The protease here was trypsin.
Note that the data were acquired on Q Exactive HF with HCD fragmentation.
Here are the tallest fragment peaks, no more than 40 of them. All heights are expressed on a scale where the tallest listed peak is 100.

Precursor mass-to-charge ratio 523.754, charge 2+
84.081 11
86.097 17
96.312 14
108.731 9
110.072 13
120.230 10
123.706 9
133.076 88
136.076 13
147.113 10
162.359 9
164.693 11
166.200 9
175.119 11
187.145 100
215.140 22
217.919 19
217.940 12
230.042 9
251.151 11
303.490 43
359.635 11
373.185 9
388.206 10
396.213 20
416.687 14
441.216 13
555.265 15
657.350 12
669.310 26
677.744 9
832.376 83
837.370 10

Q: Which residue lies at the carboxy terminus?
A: R = arginine.

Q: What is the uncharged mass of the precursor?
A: 1045.493 Da, found by subtracting 1.00728 from the m/z and multiplying the difference by 2.

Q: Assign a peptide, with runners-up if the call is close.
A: TLYNNHER
Conf.: 99%

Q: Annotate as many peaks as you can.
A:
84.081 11 ?
86.097 17 immonium L/I
96.312 14 ?
108.731 9 ?
110.072 13 immonium H
120.230 10 ?
123.706 9 ?
133.076 88 ?
136.076 13 immonium Y
147.113 10 ?
162.359 9 ?
164.693 11 ?
166.200 9 ?
175.119 11 y1
187.145 100 a2
215.140 22 b2
217.919 19 ?
217.940 12 ?
230.042 9 ?
251.151 11 ?
303.490 43 ?
359.635 11 ?
373.185 9 ?
388.206 10 ?
396.213 20 ?
416.687 14 y6²⁺
441.216 13 y3
555.265 15 y4
657.350 12 ?
669.310 26 y5
677.744 9 ?
832.376 83 y6
837.370 10 ?

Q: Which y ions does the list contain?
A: y1, y3, y4, y5 and y6.

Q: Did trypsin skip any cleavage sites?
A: None were missed.

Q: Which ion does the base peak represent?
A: m/z 187.145 = a2; the first 2 residues (TL), charge 1+, minus CO.